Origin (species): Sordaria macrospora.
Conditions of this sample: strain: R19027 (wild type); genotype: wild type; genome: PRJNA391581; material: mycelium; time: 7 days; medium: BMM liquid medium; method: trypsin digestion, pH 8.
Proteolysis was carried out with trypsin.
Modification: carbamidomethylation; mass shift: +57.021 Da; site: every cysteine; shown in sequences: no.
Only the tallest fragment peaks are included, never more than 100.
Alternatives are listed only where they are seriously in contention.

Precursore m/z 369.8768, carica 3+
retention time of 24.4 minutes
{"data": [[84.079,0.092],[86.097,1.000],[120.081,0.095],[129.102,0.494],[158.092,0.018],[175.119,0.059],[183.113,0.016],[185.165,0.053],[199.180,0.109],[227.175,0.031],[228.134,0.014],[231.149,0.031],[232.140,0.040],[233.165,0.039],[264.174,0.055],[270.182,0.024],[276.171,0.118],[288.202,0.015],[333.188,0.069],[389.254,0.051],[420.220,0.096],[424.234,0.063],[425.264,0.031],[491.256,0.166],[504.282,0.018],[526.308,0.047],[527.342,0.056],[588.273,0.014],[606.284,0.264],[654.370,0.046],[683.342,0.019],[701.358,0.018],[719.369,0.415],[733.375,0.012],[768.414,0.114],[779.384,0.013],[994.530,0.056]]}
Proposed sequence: IFKIDASTGR
Confidence: 99%
Modifications: none; Formula: C49H82N14O15; Monoisotopic mass: 1106.6084 Da; Precursor mass error: +0.1 ppm; Explained intensity: 67%; Backbone bonds with an ion: 9 of 9; Measured neutral mass: 1106.609 Da; Order not shown by the fragments: none
Explained peaks:
86.097,L/I immonium
120.081,F immonium
158.092,y1-NH3
175.119,y1
232.140,y2
233.165,a2
276.171,int(FK)
333.188,y3
389.254,b3
420.220,y4
424.234,y8²⁺
491.256,y5
504.282,int(FKID)
588.273,y6-H2O
606.284,y6
701.358,y7-H2O
719.369,y7
994.530,y9
Probably co-isolated: ILLNQTHLR/3 at m/z 369.89, with b2 227.175, y2 288.202, y3 425.264, y4 526.308, y5 654.370, y6 768.414